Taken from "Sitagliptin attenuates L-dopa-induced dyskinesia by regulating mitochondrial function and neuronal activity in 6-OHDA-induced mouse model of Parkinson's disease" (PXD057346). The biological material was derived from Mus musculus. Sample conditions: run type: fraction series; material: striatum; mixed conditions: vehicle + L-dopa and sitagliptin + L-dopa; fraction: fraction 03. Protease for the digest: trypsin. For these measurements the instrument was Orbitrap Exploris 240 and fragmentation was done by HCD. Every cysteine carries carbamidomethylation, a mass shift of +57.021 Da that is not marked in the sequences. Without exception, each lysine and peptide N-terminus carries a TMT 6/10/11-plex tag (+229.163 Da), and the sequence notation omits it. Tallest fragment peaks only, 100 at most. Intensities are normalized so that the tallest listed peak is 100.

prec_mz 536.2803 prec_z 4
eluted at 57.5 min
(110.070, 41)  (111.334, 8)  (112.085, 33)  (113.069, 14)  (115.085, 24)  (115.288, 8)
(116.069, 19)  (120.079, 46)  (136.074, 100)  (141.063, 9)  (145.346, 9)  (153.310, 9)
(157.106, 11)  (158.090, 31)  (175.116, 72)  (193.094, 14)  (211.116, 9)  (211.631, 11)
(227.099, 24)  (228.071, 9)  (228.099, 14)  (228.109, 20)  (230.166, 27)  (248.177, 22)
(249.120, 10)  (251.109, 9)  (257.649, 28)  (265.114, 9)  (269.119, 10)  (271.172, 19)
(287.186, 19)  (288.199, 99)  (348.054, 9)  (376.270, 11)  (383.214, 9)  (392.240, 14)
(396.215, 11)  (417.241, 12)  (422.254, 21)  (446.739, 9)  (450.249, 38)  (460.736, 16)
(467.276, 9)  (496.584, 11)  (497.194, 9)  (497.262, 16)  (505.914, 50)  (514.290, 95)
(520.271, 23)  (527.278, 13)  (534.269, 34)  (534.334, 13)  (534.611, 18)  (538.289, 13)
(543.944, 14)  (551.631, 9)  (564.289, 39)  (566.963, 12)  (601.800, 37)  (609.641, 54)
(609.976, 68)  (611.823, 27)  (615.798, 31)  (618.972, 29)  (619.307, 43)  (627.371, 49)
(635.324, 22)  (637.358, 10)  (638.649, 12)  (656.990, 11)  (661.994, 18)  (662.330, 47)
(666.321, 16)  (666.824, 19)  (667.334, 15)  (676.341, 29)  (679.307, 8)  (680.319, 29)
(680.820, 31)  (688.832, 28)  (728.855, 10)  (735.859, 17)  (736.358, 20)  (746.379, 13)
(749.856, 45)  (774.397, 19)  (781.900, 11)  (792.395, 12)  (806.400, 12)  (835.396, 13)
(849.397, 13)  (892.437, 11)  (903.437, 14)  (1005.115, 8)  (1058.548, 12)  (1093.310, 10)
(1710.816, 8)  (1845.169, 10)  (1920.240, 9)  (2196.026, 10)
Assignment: GYNAREFYERLPELR - secure
PTMs: only the fixed ones; Elemental formula: C94[13C]4H149N26[15N]O27; Calculated mass: 2141.1221 Da; Precursor error: -14.0 ppm; Explained intensity: 57%; Cleavages seen: 14 of 14; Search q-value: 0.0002; Source protein: Glycogen phosphorylase, brain form (Pygb, Q8CI94); Residues: 726-740; Protein's organism: Mus musculus; Neutral mass: 2141.092 Da; Residues the ladder does not order: none
Assignments:
112.09: immonium R-NH3
120.08: immonium F
136.07: immonium Y
157.11: y1-H2O
158.09: y1-NH3
175.12: y1
227.10: int. PE
230.17: intact tag
257.65: y4++
271.17: y2-NH3
287.19: b1
288.20: y2
392.24: y6++
396.22: b5++
417.24: y3
422.25: a2
450.25: b2
460.74: b6++
497.26: y4-NH3
505.91: b10+++
514.29: y4
534.27: b7++
538.29: y8++
564.29: b3
611.82: y9++
615.80: b8++
618.97: b13+++
619.31: y14+++
627.37: y5
635.32: b4
667.33: y10-H2O++
676.34: y10++
680.32: b9++
680.82: b9++ isotope
749.86: b10-NH3++
774.40: b5-NH3
806.40: b11-NH3++
903.44: b6-NH3
1058.55: y8-NH3